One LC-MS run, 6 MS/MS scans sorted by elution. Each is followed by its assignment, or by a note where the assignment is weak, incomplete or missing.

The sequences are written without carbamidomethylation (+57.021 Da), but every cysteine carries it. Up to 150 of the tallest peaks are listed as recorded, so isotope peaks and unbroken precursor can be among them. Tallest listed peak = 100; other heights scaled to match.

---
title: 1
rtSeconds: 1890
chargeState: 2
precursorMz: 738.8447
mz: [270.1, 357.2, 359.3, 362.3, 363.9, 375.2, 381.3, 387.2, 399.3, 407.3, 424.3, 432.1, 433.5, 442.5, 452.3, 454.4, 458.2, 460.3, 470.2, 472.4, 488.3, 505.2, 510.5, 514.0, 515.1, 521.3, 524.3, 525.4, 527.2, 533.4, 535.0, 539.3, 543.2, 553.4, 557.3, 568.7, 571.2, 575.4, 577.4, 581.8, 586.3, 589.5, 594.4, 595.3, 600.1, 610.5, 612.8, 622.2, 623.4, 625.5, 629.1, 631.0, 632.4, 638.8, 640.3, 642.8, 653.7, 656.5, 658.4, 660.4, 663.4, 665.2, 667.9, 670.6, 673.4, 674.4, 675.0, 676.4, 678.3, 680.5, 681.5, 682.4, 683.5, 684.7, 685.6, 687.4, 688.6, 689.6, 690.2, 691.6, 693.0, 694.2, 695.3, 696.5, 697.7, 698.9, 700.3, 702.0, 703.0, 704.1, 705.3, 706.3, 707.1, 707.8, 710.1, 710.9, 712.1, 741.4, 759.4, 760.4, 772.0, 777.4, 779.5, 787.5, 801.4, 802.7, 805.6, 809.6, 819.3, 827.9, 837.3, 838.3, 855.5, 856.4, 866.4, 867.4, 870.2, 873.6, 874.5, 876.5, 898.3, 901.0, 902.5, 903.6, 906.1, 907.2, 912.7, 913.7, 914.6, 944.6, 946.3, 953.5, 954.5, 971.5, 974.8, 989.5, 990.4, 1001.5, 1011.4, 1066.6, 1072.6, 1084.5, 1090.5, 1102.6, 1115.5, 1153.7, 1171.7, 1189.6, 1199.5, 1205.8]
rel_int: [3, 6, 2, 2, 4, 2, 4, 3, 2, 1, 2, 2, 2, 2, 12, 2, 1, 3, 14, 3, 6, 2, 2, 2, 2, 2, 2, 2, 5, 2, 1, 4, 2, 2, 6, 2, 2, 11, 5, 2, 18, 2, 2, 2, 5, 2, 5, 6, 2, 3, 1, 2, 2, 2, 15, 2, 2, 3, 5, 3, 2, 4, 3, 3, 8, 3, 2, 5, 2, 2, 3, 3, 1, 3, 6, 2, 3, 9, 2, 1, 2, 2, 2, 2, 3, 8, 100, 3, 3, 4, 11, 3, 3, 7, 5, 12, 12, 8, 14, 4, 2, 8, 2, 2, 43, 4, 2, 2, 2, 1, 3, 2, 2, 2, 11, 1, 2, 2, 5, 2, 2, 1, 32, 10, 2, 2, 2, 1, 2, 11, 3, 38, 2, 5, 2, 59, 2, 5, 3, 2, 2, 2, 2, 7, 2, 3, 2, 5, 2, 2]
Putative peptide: DTASLSTTPSES(fo)PR
Confidence: fairly high
Error: +0.6 ppm | Share of listed intensity explained: 48% | Measured neutral mass: 1475.675 Da
Fragment annotation: 270.1 [b3-H2O] | 357.2 [b4-H2O] | 375.2 [b4] | 387.2 [y3] | 460.3 [a5] | 470.2 [b5-H2O] | 488.3 [b5] | 557.3 [b6-H2O] | 575.4 [b6] | 586.3 [y5-NH3 or y11-H2O^2] | 658.4 [b7-H2O] | 676.4 [b7] | 682.4 [y6-H2O] | 683.5 [y6-H2O 13C] | 700.3 [y6] | 759.4 [b8-H2O] | 760.4 [b8-H2O 13C] | 777.4 [b8] | 801.4 [y7] | 856.4 [b9-H2O] | 874.5 [b9] | 902.5 [y8] | 903.6 [y8 13C] | 971.5 [y9-H2O] | 989.5 [y9] | 990.4 [y9 13C] | 1102.6 [y10] | 1189.6 [y11]

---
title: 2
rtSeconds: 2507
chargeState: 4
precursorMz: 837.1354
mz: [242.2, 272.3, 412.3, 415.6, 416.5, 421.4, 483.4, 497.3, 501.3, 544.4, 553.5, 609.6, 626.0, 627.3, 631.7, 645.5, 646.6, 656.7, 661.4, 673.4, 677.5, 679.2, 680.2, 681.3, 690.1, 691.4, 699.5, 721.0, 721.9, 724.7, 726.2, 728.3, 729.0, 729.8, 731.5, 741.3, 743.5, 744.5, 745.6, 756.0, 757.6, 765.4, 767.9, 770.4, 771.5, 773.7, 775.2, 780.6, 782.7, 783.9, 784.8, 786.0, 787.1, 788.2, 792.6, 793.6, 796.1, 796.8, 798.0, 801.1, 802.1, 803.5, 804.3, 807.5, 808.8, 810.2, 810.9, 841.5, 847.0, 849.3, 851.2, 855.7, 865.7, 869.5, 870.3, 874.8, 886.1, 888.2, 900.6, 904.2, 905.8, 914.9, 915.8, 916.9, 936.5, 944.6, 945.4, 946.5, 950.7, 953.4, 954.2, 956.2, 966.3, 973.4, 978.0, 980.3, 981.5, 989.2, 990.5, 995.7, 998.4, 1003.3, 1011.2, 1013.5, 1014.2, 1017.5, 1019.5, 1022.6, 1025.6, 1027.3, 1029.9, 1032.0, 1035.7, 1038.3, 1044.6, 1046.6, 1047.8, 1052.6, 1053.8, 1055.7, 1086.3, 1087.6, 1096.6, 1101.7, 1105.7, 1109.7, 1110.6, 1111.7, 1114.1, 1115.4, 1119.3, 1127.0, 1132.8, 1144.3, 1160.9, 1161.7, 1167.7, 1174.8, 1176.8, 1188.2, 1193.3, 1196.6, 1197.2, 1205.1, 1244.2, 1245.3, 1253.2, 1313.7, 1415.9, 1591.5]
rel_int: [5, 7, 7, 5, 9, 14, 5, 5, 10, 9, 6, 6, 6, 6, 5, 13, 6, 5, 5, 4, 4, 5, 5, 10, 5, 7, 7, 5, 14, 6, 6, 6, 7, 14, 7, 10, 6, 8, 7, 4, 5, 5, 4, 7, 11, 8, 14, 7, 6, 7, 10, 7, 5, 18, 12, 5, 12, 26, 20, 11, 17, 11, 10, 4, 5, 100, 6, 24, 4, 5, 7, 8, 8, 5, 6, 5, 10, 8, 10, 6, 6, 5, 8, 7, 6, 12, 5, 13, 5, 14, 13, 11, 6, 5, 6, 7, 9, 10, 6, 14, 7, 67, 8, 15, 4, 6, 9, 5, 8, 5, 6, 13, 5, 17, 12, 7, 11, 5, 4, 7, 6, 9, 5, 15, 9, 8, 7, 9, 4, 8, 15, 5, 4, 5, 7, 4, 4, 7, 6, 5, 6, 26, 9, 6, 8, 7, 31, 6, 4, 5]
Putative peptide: VSEEAESQQWDTSKGDQVSQN(deam)GLPAEQGSPR
Confidence: fairly high
Error: +2.9 ppm | Share of listed intensity explained: 20% | Measured neutral mass: 3344.512 Da
Fragment annotation: 272.3 [y2] | 416.5 [y4] | 421.4 [y8^2] | 544.4 [y5] | 645.5 [b6 or b11^2] | 673.4 [y6] | 744.5 [y7] | 803.5 [b14^2] | 841.5 [y8] | 944.6 [b17-H2O^2 or y26^3] | 953.4 [b17^2] | 1003.3 [b18^2] | 1011.2 [y28^3] | 1101.7 [b20-H2O^2] | 1196.6 [b22^2] | 1253.2 [b23^2]

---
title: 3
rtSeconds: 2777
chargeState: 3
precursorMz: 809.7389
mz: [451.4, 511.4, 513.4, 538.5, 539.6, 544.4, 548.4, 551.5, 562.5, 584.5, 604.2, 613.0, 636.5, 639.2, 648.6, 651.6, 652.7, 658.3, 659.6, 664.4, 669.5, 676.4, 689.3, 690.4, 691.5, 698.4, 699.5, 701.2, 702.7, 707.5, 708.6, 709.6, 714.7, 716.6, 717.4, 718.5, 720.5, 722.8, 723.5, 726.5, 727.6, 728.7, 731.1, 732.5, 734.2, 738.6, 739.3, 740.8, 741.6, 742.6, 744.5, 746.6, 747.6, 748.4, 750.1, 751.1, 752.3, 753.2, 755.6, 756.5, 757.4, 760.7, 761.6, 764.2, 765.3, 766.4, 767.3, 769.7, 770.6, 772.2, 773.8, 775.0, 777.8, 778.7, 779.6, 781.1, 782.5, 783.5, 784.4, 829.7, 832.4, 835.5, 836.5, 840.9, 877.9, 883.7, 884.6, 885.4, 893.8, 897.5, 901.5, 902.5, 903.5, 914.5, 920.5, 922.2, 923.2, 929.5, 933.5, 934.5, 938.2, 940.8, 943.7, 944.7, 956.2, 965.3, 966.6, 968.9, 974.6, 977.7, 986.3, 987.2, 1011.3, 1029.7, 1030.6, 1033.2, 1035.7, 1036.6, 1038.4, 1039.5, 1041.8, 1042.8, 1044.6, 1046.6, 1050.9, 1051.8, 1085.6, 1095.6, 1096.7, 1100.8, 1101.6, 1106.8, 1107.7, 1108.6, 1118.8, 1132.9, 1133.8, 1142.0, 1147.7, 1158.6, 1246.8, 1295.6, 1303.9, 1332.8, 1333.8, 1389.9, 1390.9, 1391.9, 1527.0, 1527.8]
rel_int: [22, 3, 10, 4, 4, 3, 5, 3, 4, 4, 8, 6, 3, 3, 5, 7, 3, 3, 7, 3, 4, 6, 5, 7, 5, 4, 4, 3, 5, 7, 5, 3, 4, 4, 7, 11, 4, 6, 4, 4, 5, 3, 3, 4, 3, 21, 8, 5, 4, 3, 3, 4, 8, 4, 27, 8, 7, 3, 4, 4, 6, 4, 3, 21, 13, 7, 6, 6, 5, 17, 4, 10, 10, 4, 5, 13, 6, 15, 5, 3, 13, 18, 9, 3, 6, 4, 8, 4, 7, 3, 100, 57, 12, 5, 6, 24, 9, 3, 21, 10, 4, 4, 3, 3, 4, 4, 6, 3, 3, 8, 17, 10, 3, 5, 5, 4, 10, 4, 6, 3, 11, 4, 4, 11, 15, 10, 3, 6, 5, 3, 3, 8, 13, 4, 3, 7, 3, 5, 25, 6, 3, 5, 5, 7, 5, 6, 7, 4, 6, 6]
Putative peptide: none found
Measured neutral mass: 2426.195 Da

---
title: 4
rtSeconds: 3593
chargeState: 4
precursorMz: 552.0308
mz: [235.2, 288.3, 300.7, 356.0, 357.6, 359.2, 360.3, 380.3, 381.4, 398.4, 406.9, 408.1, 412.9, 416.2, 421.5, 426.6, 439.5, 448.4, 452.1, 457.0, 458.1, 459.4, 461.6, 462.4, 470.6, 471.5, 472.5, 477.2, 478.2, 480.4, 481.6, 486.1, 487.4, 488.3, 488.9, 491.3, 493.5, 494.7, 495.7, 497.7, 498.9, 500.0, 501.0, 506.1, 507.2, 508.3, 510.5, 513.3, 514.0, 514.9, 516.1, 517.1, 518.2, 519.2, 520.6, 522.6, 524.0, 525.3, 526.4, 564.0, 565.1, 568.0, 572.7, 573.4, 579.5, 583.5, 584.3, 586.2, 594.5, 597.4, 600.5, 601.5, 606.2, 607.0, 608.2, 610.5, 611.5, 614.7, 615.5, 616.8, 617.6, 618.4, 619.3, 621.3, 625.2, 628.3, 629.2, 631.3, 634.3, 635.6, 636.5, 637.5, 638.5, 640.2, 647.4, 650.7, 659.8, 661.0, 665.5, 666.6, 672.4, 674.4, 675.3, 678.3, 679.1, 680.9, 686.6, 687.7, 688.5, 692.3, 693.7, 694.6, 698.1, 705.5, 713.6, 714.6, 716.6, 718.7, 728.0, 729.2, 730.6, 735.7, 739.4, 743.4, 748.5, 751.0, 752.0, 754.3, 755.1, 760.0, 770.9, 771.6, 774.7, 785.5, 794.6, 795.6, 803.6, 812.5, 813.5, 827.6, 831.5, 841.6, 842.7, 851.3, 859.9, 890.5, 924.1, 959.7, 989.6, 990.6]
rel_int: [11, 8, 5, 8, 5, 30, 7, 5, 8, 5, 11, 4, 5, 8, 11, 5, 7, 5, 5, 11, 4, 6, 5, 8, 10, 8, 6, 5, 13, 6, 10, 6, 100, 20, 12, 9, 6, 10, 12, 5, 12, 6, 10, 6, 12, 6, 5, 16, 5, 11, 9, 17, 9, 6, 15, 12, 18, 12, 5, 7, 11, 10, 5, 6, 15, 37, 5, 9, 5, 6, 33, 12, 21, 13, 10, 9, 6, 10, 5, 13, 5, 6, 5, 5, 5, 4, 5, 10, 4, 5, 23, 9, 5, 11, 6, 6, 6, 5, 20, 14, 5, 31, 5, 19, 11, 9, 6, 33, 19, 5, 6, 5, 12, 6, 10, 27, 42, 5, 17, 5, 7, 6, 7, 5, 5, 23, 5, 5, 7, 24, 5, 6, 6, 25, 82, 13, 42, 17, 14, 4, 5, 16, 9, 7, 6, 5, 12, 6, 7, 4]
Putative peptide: KHEALMSDLS(fo)AYGSSIQALR
Confidence: medium
Next best: KHEALMS(fo)DLSAYGSSIQALR [very low]
The peaks do not settle the modification site.
Measured neutral mass: 2204.094 Da
Fragment annotation (top candidate): 288.3 [y2] | 359.2 [y3] | 360.3 [y3 13C] | 457.0 [b8^2] | 487.4 [y4] | 488.3 [y4 13C] | 579.5 [b5] | 600.5 [y5] | 601.5 [y5 13C] | 687.7 [y6 or b12^2] | 716.6 [b13^2] | 760.0 [b14^2] | 794.6 [b15-H2O^2] | 803.6 [b15^2] | 831.5 [y8] | 924.1 [b17^2]

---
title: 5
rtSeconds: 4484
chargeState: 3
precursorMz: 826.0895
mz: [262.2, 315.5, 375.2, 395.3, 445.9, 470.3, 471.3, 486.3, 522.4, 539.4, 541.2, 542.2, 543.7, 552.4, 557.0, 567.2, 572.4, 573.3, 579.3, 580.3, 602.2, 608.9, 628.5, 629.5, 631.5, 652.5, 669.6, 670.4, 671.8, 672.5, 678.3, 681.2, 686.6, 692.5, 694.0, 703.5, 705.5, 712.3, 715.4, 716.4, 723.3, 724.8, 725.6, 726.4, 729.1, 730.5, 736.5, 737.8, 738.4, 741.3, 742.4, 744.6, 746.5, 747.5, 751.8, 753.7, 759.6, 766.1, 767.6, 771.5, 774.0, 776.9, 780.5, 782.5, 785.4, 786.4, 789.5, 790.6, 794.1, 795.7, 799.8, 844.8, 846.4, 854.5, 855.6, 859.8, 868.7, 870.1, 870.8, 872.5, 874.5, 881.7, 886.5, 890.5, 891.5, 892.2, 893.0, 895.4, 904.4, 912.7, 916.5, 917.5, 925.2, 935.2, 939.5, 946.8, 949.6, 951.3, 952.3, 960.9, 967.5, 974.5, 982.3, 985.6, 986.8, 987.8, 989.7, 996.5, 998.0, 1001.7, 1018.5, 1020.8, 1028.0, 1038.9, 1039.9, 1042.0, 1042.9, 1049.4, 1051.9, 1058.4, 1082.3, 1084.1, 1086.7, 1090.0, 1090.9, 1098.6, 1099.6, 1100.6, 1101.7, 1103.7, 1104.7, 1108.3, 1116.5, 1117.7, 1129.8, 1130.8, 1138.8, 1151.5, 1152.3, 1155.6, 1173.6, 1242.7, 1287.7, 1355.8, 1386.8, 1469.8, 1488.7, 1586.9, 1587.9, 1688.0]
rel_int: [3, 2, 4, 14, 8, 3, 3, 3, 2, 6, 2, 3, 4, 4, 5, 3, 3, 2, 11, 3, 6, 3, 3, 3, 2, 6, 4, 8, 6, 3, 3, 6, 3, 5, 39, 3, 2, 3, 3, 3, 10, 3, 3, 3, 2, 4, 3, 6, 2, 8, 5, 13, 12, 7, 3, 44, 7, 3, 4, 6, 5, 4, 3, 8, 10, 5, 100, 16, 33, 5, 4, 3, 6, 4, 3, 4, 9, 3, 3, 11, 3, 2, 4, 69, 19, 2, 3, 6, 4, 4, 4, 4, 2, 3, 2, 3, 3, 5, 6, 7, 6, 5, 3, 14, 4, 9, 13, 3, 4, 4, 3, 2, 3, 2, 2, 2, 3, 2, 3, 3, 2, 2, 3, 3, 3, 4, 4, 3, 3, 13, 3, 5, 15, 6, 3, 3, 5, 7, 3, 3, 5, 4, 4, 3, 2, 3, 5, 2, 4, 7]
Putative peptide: EAPGMALAMLMGSLNVTPLGM(ox)LSR
Confidence: high
Error: +4.4 ppm | Share of listed intensity explained: 46% | Measured neutral mass: 2475.247 Da
Fragment annotation: 262.2 [y2] | 375.2 [y3] | 395.3 [y7^2] | 445.9 [y8^2] | 486.3 [b5] | 522.4 [y4] | 579.3 [y5] | 580.3 [y5 13C] | 670.4 [b7] | 692.5 [y6] | 723.3 [b8-H2O] | 741.3 [b8] | 742.4 [b8 13C] | 744.6 [b15^2] | 746.5 [y14^2] | 789.5 [y7] | 790.6 [y7 13C] | 794.1 [b16^2] | 868.7 [y16^2] | 872.5 [b9] | 890.5 [y8] | 891.5 [y8 13C] | 967.5 [b10-H2O] | 985.6 [b10] | 987.8 [y19-NH3^2] | 989.7 [y9] | 1103.7 [y10] | 1104.7 [y10 13C] | 1116.5 [b11] | 1117.7 [b11 13C] | 1173.6 [b12]

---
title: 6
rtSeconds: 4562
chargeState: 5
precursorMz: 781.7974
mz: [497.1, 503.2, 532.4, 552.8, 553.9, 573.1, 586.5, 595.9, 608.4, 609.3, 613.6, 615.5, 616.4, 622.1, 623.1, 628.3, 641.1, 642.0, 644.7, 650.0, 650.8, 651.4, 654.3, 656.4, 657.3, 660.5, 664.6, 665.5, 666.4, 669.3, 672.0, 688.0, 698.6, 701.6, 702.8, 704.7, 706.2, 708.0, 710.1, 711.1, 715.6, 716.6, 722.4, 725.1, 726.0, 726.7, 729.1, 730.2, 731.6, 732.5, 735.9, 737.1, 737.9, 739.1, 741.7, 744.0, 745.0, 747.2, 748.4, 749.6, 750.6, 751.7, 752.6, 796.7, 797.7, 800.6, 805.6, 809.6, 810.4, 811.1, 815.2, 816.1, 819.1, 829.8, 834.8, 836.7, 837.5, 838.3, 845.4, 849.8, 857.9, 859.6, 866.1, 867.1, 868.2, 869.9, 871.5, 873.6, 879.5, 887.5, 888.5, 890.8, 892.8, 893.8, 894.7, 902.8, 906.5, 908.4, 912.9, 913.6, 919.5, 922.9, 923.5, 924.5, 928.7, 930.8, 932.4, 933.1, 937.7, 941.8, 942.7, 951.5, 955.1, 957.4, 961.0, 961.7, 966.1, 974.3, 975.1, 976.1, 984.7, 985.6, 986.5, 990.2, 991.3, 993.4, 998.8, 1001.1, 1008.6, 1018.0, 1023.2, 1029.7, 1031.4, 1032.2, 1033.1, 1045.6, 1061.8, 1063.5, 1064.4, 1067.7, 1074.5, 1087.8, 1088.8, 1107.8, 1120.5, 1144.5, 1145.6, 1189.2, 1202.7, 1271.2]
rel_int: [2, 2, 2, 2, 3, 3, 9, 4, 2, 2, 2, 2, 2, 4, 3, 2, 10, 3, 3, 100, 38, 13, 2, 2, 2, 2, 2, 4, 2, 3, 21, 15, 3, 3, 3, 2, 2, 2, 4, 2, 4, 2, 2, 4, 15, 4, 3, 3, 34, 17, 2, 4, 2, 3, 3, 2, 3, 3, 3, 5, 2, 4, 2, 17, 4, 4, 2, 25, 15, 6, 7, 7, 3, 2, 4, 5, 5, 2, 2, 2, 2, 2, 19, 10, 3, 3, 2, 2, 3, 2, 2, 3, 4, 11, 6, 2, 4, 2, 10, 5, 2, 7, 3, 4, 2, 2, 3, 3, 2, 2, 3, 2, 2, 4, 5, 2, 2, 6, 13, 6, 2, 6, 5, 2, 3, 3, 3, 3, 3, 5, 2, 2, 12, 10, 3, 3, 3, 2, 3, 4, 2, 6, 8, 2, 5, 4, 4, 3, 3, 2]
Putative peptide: DPYGKPVDIWACGVILYILLVGYPPFWDEDQHK with an M+1 precursor
Confidence: fairly high
Share of listed intensity explained: 26% | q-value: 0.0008 | Measured neutral mass: 3903.951 Da (M+1 peak)
Fragment annotation: 586.5 [b10^2] | 650.0 [y10^2] | 731.6 [y11^2] | 809.6 [y13^2] | 866.1 [y14^2] | 957.4 [y7] | 985.6 [b9] | 986.5 [b9 13C] | 1031.4 [b18^2]

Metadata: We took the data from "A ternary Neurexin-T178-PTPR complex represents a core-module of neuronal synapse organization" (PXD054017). Species listed for the study: Mus musculus and Rattus norvegicus. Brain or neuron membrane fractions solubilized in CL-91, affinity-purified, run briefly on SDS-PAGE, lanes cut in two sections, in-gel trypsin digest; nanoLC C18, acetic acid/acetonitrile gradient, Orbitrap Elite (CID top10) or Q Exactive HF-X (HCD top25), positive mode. Sample details: material: brain membrane fraction; treatment: control IgG affinity purification; method: Orbitrap Elite, CID top10. Protease: trypsin. Peptides were fragmented with CID. Fragment tolerance: 0.5 m/z.